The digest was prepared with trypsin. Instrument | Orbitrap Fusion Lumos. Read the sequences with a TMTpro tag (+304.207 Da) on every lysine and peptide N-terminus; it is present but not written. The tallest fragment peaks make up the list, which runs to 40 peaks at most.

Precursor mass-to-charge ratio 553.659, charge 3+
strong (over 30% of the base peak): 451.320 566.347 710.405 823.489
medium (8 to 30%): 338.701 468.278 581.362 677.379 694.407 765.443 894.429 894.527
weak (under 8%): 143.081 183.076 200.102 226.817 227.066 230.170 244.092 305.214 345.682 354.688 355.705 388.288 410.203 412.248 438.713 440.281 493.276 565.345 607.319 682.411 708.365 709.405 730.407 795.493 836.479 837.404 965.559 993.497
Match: YLELAAQDK
Conf.: confident
Mods: only the fixed ones; Share of listed intensity explained: 78%; Order taken from the database: none
What each peak is: 710.405 = b3, 566.347 = y2, 823.489 = b4, 451.320 = y1, 581.362 = b2, 468.278 = b1, 677.379 = y3-NH3, 694.407 = y3, 894.527 = b5, 338.701 = y3-H2O++, 765.443 = y4, 305.214 = tag ion, 682.411 = a3, 795.493 = a4, 440.281 = a1, 965.559 = b6, 200.102 = internal AQ, 143.081 = internal AA, 836.479 = y5, 244.092 = internal QD